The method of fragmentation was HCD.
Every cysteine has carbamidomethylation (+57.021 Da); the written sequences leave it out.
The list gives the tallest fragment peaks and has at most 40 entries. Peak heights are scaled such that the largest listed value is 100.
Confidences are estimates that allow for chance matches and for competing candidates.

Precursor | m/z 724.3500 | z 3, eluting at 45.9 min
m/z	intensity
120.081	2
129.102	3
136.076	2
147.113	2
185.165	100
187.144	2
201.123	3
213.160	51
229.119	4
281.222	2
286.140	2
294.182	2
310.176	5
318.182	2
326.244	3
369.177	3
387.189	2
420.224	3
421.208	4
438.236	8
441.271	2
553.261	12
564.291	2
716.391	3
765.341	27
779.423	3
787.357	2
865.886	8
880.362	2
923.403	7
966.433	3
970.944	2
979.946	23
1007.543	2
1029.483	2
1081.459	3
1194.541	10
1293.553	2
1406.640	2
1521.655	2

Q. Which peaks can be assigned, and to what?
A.
147.11 y1 +K
310.18 y2 +Y
438.24 y3 +Q
553.26 y4 +D
765.34 y6 +PD
880.36 y7 +D
865.89 y14^2+
923.40 y15^2+ +D
979.95 y16^2+ +L
1029.48 y17^2+ +V
213.16 b2 +LV
326.24 b3 +L
441.27 b4 +D
129.10 y1-H2O
420.22 y3-H2O
421.21 y3-NH3
970.94 y16-H2O^2+
185.17 a2
201.12 int(LD-CO)
229.12 int(LD)
286.14 int(LDG)
387.19 int(LDGT)
136.08 immonium Y

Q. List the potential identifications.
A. LVLDGTIEYMRDPDDQYK - 0.99

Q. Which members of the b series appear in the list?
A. b2, b3 and b4.

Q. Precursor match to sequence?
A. m/z calculated: 724.3490. Resulting error: +1.4 ppm.

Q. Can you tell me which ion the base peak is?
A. Ion: a2. m/z: 185.165. Corresponds to the first 2 residues (LV), charge 1+, minus CO.

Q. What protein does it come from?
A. U6 snRNA-associated Sm-like protein LSm7 (LSM7, Q9UK45), residues 46 to 63.